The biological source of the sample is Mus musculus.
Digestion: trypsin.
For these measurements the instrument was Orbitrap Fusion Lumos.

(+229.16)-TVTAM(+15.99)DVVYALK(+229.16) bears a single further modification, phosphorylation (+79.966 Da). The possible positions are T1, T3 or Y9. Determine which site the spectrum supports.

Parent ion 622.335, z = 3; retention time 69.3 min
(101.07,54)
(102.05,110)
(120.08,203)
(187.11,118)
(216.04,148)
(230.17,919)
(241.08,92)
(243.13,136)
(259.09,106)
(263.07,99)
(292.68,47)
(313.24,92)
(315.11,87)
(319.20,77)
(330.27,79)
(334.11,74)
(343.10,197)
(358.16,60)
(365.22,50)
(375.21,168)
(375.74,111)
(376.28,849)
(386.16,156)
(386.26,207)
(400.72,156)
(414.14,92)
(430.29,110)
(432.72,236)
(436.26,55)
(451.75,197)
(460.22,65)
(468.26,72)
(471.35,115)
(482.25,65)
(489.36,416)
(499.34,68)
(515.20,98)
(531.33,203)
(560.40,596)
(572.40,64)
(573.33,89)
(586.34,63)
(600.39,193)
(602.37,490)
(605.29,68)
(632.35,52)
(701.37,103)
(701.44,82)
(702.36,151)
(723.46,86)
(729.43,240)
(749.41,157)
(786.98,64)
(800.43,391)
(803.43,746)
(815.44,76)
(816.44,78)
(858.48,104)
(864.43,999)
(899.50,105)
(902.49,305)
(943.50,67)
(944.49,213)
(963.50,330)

The site is Y9, that is, (+229.16)-TVTAM(+15.99)DVVY(+79.97)ALK(+229.16). Looking at b4 at 602.37, y4 at 803.43 and b6 at 864.43, the match is with Y9, not with T3. Putting the modification on Y9 matches b4 at 602.37, y4 at 803.43 and b6 at 864.43; putting it on T1 does not.

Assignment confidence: 99%
Annotation:
216.04	imm. Y(ph)
230.17	cleaved tag
263.07	internal M(+15.99)D
315.11	internal VY(+79.97)-CO
334.11	internal AM(+15.99)D
343.10	internal VY(+79.97)
376.28	y1
414.14	internal VY(+79.97)A
430.29	b2
451.75	y5²⁺
471.35	y2-H2O
489.36	y2
531.33	b3
560.40	y3
602.37	b4
749.41	b5
800.43	b6-CH4SO
803.43	y4
864.43	b6
899.50	b7-CH4SO
902.49	y5
963.50	b7